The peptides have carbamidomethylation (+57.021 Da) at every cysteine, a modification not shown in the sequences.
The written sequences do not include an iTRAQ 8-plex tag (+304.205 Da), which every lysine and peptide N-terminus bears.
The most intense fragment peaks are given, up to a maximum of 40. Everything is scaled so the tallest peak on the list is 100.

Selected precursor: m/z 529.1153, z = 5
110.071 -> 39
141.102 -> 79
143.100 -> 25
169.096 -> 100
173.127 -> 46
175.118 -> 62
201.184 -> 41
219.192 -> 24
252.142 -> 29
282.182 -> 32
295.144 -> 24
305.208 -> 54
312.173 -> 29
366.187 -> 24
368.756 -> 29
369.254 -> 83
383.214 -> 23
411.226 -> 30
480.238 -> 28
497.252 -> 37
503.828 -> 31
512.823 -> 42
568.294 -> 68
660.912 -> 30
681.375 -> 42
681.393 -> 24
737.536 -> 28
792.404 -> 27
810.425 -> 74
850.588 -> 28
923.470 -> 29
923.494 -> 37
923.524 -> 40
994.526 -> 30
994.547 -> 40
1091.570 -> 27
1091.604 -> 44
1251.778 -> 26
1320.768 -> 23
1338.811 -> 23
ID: KISSVQSIVPALEIANAHR
Certainty: firm
Mods: only the fixed ones | Formula: C103[13C]14H201N33[15N]2O33 | Monoisotopic mass: 2640.5536 Da | Precursor mass error: -5.1 ppm | Cleavages seen: 15 of 18 | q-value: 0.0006 | Protein: 60 kDa heat shock protein, mitochondrial (A0ABI7YC12) | Residues: 240-258 | Protein's organism: Felis catus | Measured neutral mass: 2640.540 Da | Order not shown by the fragments: V5-Q6, I8-V9
Fragment matches: imm H at 110.071; internal PA-CO at 141.102; internal PA at 169.096; y1 at 175.118; y2-NH3 at 295.144; y2 at 312.173; y3-NH3 at 366.187; b1++ at 369.254; y3 at 383.214; y4-NH3 at 480.238; y4 at 497.252; b4-H2O++ at 503.828; b4++ at 512.823; y5 at 568.294; b7-H2O++ at 660.912; y6 at 681.375; y7-H2O at 792.404; y7 at 810.425; b2 at 850.588; y8 at 923.494; y9 at 994.547; y10 at 1091.604; b6 at 1251.778; b7 at 1338.811

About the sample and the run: Origin (species): Felis catus. Proteins were cut into peptides with trypsin. Acquired on TripleTOF 5600.